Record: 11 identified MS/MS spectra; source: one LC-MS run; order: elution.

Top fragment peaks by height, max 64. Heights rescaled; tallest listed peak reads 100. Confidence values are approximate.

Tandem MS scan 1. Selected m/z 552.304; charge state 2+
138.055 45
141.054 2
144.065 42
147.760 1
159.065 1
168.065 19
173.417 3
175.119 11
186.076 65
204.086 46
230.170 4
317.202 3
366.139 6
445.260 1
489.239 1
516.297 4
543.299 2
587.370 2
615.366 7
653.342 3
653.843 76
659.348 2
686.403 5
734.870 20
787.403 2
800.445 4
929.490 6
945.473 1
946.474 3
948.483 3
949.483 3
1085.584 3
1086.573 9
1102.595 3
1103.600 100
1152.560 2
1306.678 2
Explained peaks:
- y1 +R, 175.119
- y4 +ANE, 489.239
- y6 +AV, 659.348
- y7 +Q, 787.403
- b1 +(tmt)-S, 317.202
- b2 +Q, 445.260
- b3 +A, 516.297
- b4 +V, 615.366
- b5 +A, 686.403
- b6 +N, 800.445
- b7 +E, 929.490
- a4, 587.370
- precursor-H2O^2, 543.299
- precursor, 1103.600
- whole tag, 230.170
Best candidate: (tmt)-SQAVANER
Probability correct: 0.90

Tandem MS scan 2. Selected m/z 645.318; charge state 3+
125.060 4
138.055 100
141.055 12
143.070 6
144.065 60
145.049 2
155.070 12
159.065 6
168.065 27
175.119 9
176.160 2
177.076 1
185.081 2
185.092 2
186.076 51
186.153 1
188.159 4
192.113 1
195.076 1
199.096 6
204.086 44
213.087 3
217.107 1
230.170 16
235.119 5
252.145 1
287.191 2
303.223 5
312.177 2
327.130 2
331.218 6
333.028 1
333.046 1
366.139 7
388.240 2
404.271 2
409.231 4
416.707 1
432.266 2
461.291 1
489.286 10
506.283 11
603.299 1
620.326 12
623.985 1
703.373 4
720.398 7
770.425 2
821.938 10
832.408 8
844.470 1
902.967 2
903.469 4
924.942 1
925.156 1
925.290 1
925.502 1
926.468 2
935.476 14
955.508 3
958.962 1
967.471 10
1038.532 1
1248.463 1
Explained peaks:
- y1 +R, 175.119
- y2 +H, 312.177
- y3 +P, 409.231
- y4 +P, 506.283
- y5 +N, 620.326
- y7 +PD, 832.408
- y7^2, 416.707
- b1 +(tmt)-T, 331.218
- b2 +T, 432.266
- b3 +G, 489.286
- b6 +PPS, 770.425
- b8 +GQ, 955.508
- y5-NH3, 603.299
- a1, 303.223
- a2, 404.271
- a3, 461.291
- precursor-CH4SO^3, 623.985
- precursor^2, 967.471
- whole tag, 230.170
Best candidate: (tmt)-TTGPPSGQM(ox)PDNPPHR
Probability correct: 0.90

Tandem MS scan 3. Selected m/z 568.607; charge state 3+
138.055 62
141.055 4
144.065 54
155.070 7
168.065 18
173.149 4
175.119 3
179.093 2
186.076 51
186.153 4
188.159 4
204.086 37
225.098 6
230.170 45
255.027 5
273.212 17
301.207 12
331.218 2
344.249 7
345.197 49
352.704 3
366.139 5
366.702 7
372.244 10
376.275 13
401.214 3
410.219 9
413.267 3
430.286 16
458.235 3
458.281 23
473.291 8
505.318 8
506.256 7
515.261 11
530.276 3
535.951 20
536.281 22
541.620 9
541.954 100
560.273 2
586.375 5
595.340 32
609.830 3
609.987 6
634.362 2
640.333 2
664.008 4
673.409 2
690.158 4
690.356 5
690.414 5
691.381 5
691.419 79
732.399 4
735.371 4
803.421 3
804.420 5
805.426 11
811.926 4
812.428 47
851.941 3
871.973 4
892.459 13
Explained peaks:
- y1 +K(tmt), 376.275
- y2 +E, 505.318
- y3 +E, 634.362
- y4 +G, 691.381
- y5 +N, 805.426
- b1 +(tmt)-D, 345.197
- b2 +L, 458.281
- b3 +H, 595.340
- b4 +H, 732.399
- b4^2, 366.702
- y7-H3PO4^2, 506.256
- b5-H3PO4^2, 401.214
- b6-H3PO4^2, 458.235
- a2, 430.286
- precursor-H3PO4^3, 535.951
- whole tag, 230.170
- precursor-H3PO4^3 iso1, 536.281
Best candidate: (tmt)-DLHHS(ph)NGEEK(tmt)
Probability correct: 0.90

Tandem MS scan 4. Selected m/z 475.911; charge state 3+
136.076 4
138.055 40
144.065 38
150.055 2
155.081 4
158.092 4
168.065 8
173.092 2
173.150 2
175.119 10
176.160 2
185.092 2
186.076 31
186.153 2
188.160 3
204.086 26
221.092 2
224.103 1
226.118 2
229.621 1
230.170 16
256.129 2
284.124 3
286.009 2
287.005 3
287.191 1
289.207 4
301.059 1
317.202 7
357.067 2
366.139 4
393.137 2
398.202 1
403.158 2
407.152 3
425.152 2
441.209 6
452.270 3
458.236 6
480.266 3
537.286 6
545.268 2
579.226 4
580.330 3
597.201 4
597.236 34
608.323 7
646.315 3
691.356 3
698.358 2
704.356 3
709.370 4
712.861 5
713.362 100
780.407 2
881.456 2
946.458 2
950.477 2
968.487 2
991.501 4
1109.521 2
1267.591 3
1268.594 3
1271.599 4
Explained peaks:
- y1 +R, 175.119
- y4 +PGE, 458.236
- y4^2, 229.621
- y5 +S, 545.268
- y6 +T, 646.315
- y10, 946.458
- y11 +Y, 1109.521
- b1 +(tmt)-S, 317.202
- b2 +Y, 480.266
- b3 +G, 537.286
- b4 +A, 608.323
- b5 +T, 709.370
- b6 +A, 780.407
- b7 +T, 881.456
- b8 +S, 968.487
- y1-NH3, 158.092
- y4-NH3, 441.209
- b5-H2O, 691.356
- b8-H2O, 950.477
- a1, 289.207
- a2, 452.270
- a4, 580.330
- precursor^2, 713.362
- imm Y, 136.076
- whole tag, 230.170
Best candidate: (tmt)-SYGATATSPGER
Probability correct: 0.99

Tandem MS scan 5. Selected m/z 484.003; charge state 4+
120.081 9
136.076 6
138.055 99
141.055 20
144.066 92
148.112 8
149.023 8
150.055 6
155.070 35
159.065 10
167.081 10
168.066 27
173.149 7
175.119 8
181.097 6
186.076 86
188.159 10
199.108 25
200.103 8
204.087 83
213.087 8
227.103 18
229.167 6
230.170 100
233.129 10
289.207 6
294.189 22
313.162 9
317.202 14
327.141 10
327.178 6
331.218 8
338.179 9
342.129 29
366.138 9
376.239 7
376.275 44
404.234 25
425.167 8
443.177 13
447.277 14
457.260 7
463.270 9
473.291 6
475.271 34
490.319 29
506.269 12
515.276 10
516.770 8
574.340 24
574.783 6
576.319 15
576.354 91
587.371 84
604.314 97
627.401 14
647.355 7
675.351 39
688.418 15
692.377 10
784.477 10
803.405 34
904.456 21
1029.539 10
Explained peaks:
- y1 +K(tmt), 376.275
- y2 +N, 490.319
- y3 +P, 587.371
- y3^2, 294.189
- y4 +T, 688.418
- y7 +PED, 1029.539
- y7^2, 515.276
- b1 +(tmt)-S, 317.202
- b2 +S, 404.234
- b3 +A, 475.271
- b4 +E, 604.314
- b5 +A, 675.351
- b6 +Q, 803.405
- b7 +T, 904.456
- y2-NH3, 473.291
- y7-H2O^2, 506.269
- b3-H2O, 457.260
- a1, 289.207
- a2, 376.239
- a3, 447.277
- a4, 576.319
- a5, 647.355
- internal-PED, 342.129
- internal-TPED, 443.177
- whole tag, 230.170
Best candidate: (tmt)-SSAEAQTPEDTPNK(tmt)
Probability correct: 0.99

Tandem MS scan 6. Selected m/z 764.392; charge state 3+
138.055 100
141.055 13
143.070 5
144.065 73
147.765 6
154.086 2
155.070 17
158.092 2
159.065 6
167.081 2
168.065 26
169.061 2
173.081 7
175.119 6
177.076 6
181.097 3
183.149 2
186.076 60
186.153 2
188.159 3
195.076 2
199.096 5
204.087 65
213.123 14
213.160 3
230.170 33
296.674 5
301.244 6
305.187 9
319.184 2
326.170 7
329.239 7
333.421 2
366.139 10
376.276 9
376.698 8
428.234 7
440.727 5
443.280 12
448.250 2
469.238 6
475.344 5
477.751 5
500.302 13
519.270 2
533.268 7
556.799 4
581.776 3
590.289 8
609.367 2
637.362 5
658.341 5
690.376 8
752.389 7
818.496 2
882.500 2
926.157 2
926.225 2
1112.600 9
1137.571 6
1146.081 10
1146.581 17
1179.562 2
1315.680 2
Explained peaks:
- y1 +R, 175.119
- y4 +TTA, 448.250
- y6 +LE, 690.376
- y10, 1112.600
- y10^2, 556.799
- b1 +(tmt)-V, 329.239
- b2 +N, 443.280
- b3 +G, 500.302
- b4 +H, 637.362
- b4^2, 319.184
- b5 +D, 752.389
- b5^2, 376.698
- b6^2 +Q, 440.727
- b7^2 +G, 469.238
- b8^2 +Q, 533.268
- b9 +N, 1179.562
- b9^2, 590.289
- y1-NH3, 158.092
- b9-NH3^2, 581.776
- a1, 301.244
- a4, 609.367
- precursor^2, 1146.081
- whole tag, 230.170
- precursor^2 iso1, 1146.581
Best candidate: (tmt)-VNGHDQGQNPPLDLETTAR
Probability correct: 0.99

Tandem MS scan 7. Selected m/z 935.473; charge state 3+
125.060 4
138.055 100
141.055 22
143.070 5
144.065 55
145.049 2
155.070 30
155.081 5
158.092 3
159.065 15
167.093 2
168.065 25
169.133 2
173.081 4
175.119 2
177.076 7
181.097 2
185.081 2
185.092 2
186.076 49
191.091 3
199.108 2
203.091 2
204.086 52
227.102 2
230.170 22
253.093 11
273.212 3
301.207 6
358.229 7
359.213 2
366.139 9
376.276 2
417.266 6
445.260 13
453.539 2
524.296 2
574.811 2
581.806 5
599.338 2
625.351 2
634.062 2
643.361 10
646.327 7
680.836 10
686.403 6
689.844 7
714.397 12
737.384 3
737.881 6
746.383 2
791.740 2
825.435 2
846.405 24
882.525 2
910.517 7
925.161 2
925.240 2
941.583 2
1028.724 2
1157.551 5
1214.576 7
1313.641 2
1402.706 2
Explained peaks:
- y1 +R, 175.119
- y8, 846.405
- y11 +PVD, 1157.551
- y12 +G, 1214.576
- y13 +V, 1313.641
- b1 +(tmt)-A, 301.207
- b2 +G, 358.229
- b3 +S, 445.260
- b5 +PT, 643.361
- b6 +A, 714.397
- b8 +PV, 910.517
- b9^2 +H, 524.296
- b10^2 +D, 581.806
- b11^2 +E, 646.327
- b12^2 +S, 689.844
- b13^2 +L, 746.383
- y1-NH3, 158.092
- b5-H2O, 625.351
- b12-H2O^2, 680.836
- b13-H2O^2, 737.384
- a1, 273.212
- a3, 417.266
- a6, 686.403
- a8, 882.525
- precursor^2, 1402.706
- whole tag, 230.170
Best candidate: (tmt)-AGSPTAPVHDESLVGPVDPSSGQQSR
Probability correct: 0.99

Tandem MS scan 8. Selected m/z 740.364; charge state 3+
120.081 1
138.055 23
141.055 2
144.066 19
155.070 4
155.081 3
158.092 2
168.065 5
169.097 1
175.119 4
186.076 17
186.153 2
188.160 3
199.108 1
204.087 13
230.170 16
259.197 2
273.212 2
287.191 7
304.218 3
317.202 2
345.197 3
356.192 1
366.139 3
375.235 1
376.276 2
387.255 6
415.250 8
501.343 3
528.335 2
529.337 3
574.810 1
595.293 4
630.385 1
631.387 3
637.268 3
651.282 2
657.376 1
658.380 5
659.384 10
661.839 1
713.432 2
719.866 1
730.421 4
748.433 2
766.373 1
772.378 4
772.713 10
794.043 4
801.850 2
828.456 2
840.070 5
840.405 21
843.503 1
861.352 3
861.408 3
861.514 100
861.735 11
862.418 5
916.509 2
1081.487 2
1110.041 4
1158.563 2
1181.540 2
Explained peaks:
- y1 +R, 175.119
- y3 +LS, 375.235
- y7, 828.456
- y13^2, 661.839
- b1 +(tmt)-S, 317.202
- b3 +YD, 595.293
- y1-NH3, 158.092
- y17-H2O^2, 861.408
- precursor^2, 1110.041
- whole tag, 230.170
Best candidate: (tmt)-SYDSNTPGPAGDNPLELSR
Probability correct: 0.90

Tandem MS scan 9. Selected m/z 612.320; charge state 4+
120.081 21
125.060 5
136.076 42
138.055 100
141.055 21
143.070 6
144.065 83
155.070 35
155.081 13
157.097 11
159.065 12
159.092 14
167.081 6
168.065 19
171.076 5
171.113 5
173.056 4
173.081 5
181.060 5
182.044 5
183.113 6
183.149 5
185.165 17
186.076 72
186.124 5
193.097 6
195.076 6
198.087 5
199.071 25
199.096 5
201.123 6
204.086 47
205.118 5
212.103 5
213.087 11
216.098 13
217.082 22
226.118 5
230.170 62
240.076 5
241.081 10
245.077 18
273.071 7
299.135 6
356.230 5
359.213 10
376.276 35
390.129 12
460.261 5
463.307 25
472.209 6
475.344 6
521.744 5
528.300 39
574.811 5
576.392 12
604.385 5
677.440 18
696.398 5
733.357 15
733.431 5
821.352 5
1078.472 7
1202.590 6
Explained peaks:
- y1 +K(tmt), 376.276
- y2 +V, 475.344
- y3 +E, 604.385
- y4 +E, 733.431
- y7^2 +PPQ, 528.300
- b2 +(tmt)-TE, 460.261
- b5 +SGE, 733.357
- b8 +ETD, 1078.472
- whole tag, 230.170
Best candidate: (tmt)-TESGEETDLISPPQEEVK(tmt)
Probability correct: 0.90

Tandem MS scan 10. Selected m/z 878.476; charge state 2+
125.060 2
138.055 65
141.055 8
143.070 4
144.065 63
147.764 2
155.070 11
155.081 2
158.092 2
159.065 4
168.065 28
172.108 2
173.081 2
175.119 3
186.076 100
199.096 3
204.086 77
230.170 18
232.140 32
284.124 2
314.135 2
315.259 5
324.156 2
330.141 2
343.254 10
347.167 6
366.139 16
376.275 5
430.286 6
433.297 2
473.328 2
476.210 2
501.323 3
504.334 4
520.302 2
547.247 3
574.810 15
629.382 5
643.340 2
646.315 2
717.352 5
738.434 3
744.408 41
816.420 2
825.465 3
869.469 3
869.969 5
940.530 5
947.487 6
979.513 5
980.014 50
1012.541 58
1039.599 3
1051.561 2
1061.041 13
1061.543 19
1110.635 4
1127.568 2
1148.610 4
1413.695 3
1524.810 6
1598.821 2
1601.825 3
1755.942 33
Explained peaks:
- y1 +R, 175.119
- y2 +G, 232.140
- y3 +D, 347.167
- y4 +E, 476.210
- y5 +A, 547.247
- y6 +V, 646.315
- y7 +A, 717.352
- y8 +V, 816.420
- y10 +PV, 1012.541
- y11 +D, 1127.568
- y14 +SAQ, 1413.695
- b1 +(tmt)-L, 343.254
- b2 +S, 430.286
- b3 +A, 501.323
- b4 +Q, 629.382
- b5 +D, 744.408
- b7 +PV, 940.530
- b8 +V, 1039.599
- b9 +A, 1110.635
- b13, 1524.810
- y1-NH3, 158.092
- y3-NH3, 330.141
- a1, 315.259
- a3, 473.328
- precursor-H2O^2, 869.469
- precursor-NH3^2, 869.969
- precursor, 1755.942
- whole tag, 230.170
Best candidate: (tmt)-LSAQDPVVAVAEDGR
Probability correct: 0.99

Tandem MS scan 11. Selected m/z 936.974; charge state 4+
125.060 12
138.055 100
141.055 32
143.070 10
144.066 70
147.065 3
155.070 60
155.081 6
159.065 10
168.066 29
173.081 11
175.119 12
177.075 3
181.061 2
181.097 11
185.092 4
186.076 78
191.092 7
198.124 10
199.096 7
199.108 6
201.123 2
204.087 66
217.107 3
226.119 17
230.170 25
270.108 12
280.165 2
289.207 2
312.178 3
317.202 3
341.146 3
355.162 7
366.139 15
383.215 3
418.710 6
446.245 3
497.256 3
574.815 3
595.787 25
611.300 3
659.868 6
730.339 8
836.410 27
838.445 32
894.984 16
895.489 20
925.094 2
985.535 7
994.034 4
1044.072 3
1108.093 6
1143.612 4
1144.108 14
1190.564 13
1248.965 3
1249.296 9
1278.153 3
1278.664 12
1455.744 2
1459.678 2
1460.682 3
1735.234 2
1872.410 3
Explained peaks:
- y1 +R, 175.119
- y2 +H, 312.178
- y3 +A, 383.215
- y4 +N, 497.256
- y5 +N, 611.300
- y7 +PQ, 836.410
- y7^2, 418.710
- y10 +PQE, 1190.564
- y10^2, 595.787
- y13 +PGD, 1459.678
- y13^2, 730.339
- b1 +(tmt)-S, 317.202
- b2 +E, 446.245
- b8^2, 659.868
- b11^2 +LED, 838.445
- b12^2 +L, 894.984
- b14^2 +PT, 994.034
- b16^2 +VE, 1108.093
- b17^2 +A, 1143.612
- b20^2 +PGD, 1278.153
- a1, 289.207
- precursor^3, 1248.965
- internal-APG, 226.119
- internal-PGD, 270.108
- internal-DPQ, 341.146
- internal-PQE, 355.162
- whole tag, 230.170
- b12^2 iso1, 895.489
- precursor^3 iso1, 1249.296
- y13 iso1, 1460.682
Best candidate: (tmt)-SEEEGSLK(tmt)LEDLPTVEAPGDPQEPQNNAHR
Probability correct: 0.99

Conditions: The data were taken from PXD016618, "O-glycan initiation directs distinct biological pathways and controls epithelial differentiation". Species: Homo sapiens. The study asks which biological pathways depend on each of the three main O-glycan initiating enzymes (GalNAc-T1, T2, T3) in keratinocytes. Isogenic HaCaT knockout lines were compared with wild type using transcriptomics, phosphoproteomics and differential O-glycoproteomics. These runs are high pH fractions of one TMT10plex-labelled mix of wild type and knockout clones, enriched for O-glycopeptides by Jacalin lectin. The sample: run type: fraction series; strain: HaCaT; material: keratinocyte cell line; extract: Jacalin lectin enriched desialylated O-glycopeptides; method: TMT10plex, Orbitrap Fusion, HCD/ETD; mixed conditions: wild type, GALNT1 knockout, GALNT2 knockout, GALNT3 knockout (three clones each); fraction: high pH fraction 2. Cleaved with trypsin.